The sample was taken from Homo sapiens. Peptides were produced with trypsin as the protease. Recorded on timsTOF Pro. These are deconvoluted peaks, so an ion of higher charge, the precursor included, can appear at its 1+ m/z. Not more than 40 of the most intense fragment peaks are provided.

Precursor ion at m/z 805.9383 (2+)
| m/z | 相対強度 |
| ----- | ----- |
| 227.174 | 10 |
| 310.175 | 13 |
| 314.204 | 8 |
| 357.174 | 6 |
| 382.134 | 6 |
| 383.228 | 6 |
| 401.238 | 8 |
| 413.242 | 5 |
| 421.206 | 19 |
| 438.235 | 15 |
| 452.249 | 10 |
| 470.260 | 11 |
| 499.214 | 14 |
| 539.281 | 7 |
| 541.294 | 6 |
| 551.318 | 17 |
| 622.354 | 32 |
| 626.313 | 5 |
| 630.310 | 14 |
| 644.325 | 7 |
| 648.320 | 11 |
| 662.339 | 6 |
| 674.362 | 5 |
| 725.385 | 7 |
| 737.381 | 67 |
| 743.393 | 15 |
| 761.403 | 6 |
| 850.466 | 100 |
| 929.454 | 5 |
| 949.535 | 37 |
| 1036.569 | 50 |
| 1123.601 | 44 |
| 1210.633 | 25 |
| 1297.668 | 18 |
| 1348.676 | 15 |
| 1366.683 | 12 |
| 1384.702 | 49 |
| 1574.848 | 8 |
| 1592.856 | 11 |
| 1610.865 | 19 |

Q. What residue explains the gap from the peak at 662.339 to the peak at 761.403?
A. The gap comes to 99.064. The residue that fits is valine (V), residue mass 99.068.

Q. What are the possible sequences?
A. {"LLSSSSSVIDALQYK": "99%"}

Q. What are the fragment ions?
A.
- y7, 850.466
- y6, 737.381
- y9, 1036.569
- y13, 1384.702
- y10, 1123.601
- y8, 949.535
- y5, 622.354
- y11, 1210.633
- parent, 1610.865
- y3-NH3, 421.206
- y12, 1297.668
- y4, 551.318
- y3, 438.235
- b8-H2O, 743.393
- y2, 310.175
- y13-H2O, 1366.683
- b5-H2O, 470.260
- b2, 227.174
- b3, 314.204
- b4, 401.238
- b7-H2O, 644.325
- b4-H2O, 383.228
- b7, 662.339
- b8, 761.403
- int. IDAL, 413.242

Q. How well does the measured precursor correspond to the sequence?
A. The m/z should be 805.9354 in theory, so the error is +3.6 ppm.

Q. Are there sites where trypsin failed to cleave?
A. None present.

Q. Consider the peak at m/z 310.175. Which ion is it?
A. m/z 310.175 is y2: the last 2 residues (YK), charge 1+.

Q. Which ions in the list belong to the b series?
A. b2, b3, b4, b7 and b8.